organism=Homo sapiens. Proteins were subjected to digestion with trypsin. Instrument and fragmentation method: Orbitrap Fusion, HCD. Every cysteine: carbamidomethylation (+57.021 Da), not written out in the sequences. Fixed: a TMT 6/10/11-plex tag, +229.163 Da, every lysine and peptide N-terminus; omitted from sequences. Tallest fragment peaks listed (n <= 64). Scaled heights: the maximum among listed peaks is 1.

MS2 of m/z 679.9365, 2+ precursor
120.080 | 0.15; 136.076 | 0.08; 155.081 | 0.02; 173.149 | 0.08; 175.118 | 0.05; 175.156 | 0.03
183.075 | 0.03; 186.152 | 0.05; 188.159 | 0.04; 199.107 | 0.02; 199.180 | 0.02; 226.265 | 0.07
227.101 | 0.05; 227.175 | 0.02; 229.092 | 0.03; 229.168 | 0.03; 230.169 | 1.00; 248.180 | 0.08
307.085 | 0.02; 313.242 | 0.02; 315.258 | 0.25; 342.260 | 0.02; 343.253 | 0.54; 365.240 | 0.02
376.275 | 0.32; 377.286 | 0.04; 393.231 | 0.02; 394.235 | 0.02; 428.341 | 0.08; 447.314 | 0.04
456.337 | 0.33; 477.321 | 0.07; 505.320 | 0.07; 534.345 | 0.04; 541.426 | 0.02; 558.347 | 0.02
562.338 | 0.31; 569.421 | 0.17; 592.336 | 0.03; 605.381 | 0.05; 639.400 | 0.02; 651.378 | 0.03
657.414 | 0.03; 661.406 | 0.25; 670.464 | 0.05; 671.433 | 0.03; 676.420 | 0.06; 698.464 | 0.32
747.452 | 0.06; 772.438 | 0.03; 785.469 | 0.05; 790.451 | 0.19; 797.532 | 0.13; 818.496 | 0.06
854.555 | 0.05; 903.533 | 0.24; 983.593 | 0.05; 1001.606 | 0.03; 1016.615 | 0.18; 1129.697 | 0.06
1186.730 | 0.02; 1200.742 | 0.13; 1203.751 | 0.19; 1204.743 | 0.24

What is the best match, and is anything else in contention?
LILEVGEK
Reliability: 99%

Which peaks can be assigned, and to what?
whole tag = 230.17; b1+ = 343.25; b2+ = 456.34; y1+ = 376.28; b4+ = 698.46; y3+ = 562.34; y4+ = 661.41; a1+ = 315.26; y6+ = 903.53; y5+ = 790.45; y7+ = 1016.62; b3+ = 569.42; b5+ = 797.53; a2+ = 428.34; y2+ = 505.32; b7+ = 983.59; a4+ = 670.46; b6+ = 854.56; y5-H2O+ = 772.44; a3+ = 541.43; int. IL-CO = 199.18; int. IL = 227.18

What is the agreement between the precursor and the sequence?
The computed m/z is 679.9366; the error is therefore -0.1 ppm.

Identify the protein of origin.
E3 ubiquitin-protein ligase TRIM4 (TRIM4, Q9C037), residues 249 to 256.

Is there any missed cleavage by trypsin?
No missed sites.